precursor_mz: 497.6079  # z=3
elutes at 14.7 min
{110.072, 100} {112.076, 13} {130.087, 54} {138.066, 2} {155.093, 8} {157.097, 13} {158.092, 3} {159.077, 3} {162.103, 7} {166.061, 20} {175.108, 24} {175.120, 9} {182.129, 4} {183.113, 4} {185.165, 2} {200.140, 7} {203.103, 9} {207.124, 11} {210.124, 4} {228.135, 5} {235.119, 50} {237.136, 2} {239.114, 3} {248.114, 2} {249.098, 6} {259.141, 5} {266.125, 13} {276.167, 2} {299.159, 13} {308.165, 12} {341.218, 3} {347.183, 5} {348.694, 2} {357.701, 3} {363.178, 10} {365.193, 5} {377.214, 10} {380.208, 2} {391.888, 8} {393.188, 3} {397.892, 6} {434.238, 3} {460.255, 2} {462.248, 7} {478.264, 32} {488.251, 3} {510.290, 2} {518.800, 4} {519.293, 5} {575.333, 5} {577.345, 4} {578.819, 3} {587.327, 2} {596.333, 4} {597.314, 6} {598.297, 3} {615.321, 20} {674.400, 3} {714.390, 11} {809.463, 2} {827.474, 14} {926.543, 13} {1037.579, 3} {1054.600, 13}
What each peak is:
175.12 y1
276.17 y2
377.21 y3
478.26 y4
615.32 y5
308.17 y5++
714.39 y6
357.70 y6++
827.47 y7
926.54 y8
1054.60 y9
596.33 y10++
397.89 y10+++
203.10 b2
158.09 y1-NH3
259.14 y2-NH3
460.26 y4-H2O
597.31 y5-H2O
598.30 y5-NH3
299.16 y5-H2O++
348.69 y6-H2O++
809.46 y7-H2O
1037.58 y9-NH3
518.80 y9-H2O++
519.29 y9-NH3++
587.33 y10-H2O++
380.21 b7-H2O++
175.11 a2
200.14 internal QV-CO
207.12 internal PH-CO
228.14 internal QV
235.12 internal PH
237.14 internal VH
239.11 internal HT
266.13 internal HQ
341.22 internal QVL
363.18 internal PHQ
365.19 internal HQV
462.25 internal PHQV
575.33 internal PHQVL
674.40 internal PHQVLV
110.07 imm(H)
Peptide: TTPHQVLVHTTTR - 99%
Molecular formula: C64H107N21O20; Intensity explained: 72%; Backbone bonds with an ion: 11 of 12; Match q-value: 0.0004; Measured neutral mass: 1489.802 Da

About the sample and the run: The peptides come from proteins digested with trypsin. Which fragmentation method? HCD.